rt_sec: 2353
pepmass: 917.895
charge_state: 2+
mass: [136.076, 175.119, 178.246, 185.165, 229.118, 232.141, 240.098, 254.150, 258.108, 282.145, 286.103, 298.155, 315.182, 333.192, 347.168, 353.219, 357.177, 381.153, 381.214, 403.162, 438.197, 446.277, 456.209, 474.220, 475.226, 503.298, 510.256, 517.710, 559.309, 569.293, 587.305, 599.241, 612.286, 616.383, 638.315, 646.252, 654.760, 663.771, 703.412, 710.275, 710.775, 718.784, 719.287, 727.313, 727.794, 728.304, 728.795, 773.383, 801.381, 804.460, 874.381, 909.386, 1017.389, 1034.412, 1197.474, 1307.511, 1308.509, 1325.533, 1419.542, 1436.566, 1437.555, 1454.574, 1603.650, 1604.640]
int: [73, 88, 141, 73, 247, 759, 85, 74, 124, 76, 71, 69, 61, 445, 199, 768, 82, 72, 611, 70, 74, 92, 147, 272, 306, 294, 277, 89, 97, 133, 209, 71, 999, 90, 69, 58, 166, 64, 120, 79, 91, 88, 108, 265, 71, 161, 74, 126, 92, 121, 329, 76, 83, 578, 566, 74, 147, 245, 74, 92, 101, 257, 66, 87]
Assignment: (pyro)-QGLVEQYC(cam)FDHQDGR - 0.99
Modifications: cyclisation to pyroglutamate on the N-terminus and carbamidomethylation on C8
Monoisotopic mass: 1833.7740 Da
Intensity explained: 73%
Cleavages seen: 12 of 14
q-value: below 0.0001
Order taken from the database: Q1-L3
What each peak is:
immonium Y 136.076
y1+ 175.119
VE internal 229.118
y2+ 232.141
EQ-H2O internal 240.098
a3+ 254.150
EQ internal 258.108
b3+ 282.145
y3+ 347.168
a4+ 353.219
VEQ internal 357.177
DHQ internal 381.153
b4+ 381.214
y4+ 475.226
b5+ 510.256
y8++ 517.710
y9++ 599.241
y5+ 612.286
b6+ 638.315
y10-NH3++ 654.760
y11-H2O++ 718.784
y11-H2O++ M+1 719.287
y6+ 727.313
y11++ 727.794
a7+ 773.383
b7+ 801.381
y7+ 874.381
precursor-NH3++ 909.386
y8-NH3+ 1017.389
y8+ 1034.412
y9+ 1197.474
y10-NH3+ 1308.509
y10+ 1325.533
y11-H2O+ 1436.566
y11-NH3+ 1437.555
y11+ 1454.574
b13+ 1603.650
b13+ M+1 1604.640

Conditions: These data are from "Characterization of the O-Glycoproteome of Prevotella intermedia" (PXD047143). The sample was prepared from Prevotella intermedia ATCC 25611 = DSM 20706. Sample details: strain: ATCC 25611. The proteins underwent trypsin digestion. Mass spectrometer: Orbitrap Fusion Lumos.